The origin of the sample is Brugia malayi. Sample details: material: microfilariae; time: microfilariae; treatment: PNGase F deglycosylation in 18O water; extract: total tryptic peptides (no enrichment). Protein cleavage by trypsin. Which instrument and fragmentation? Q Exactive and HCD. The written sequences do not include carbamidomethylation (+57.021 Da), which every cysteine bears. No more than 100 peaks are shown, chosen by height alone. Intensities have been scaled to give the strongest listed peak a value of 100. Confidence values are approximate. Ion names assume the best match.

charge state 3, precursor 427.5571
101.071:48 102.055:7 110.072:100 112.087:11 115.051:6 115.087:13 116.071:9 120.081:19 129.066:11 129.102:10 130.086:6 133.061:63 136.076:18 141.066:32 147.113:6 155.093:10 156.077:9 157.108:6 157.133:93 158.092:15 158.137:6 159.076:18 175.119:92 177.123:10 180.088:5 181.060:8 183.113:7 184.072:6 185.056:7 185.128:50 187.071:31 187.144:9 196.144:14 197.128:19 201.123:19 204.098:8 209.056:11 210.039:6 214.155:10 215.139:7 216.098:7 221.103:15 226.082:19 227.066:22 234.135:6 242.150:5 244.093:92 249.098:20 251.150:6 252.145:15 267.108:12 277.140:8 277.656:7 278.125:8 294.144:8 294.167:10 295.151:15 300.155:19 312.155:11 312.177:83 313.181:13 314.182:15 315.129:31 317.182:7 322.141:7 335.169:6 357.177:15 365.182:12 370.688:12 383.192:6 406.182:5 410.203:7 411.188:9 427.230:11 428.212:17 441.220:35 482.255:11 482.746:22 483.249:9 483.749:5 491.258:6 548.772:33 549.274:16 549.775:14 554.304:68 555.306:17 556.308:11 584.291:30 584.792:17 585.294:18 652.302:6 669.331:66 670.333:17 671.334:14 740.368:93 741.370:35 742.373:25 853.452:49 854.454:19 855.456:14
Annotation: y1 +R 175.119, y2 +H 312.177, y3 +E 441.220, y4 +L 554.304, y4++ 277.656, y5 +D 669.331, y5++ 335.169, y6 +A 740.368, y6++ 370.688, y7 +L 853.452, y8++ +Q 491.258, y9++ +D 548.772, y10++ +A 584.291, b2 +LA 185.128, b3 +D 300.155, y1-H2O 157.108, y1-NH3 158.092, y2-H2O 294.167, y2-NH3 295.151, y5-NH3 652.302, y8-H2O++ 482.255, y8-NH3++ 482.746, b4-H2O 410.203, b4-NH3 411.188, a2 157.133, int. AD-CO 159.076, int. AD 187.071, int. QL-CO 214.155, int. DQ-CO 216.098, int. QL 242.150, int. DQ 244.093, int. EH-H2O 249.098, int. EH 267.108, int. ADQ 315.129, int. DQL 357.177, int. ADQL 428.212, imm(Q) 101.071, imm(E) 102.055, imm(H) 110.072, imm(R-NH3) 112.087, a2 isotope 158.137, y2 isotope 313.181, y8-NH3++ isotope 483.249, y8-NH3++ 2nd isotope 483.749, y9++ isotope 549.274, y9++ 2nd isotope 549.775, y4 isotope 555.306, y4 2nd isotope 556.308, y10++ isotope 584.792, y10++ 2nd isotope 585.294, y5 isotope 670.333, y5 2nd isotope 671.334, y6 isotope 741.370, y6 2nd isotope 742.373, y7 isotope 854.454, y7 2nd isotope 855.456
Matches:
* LADQLADLEHR, probability 99%
Theoretical neutral mass: 1279.6521 Da; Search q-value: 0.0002; Organism: Brugia malayi; Order not shown by the fragments: none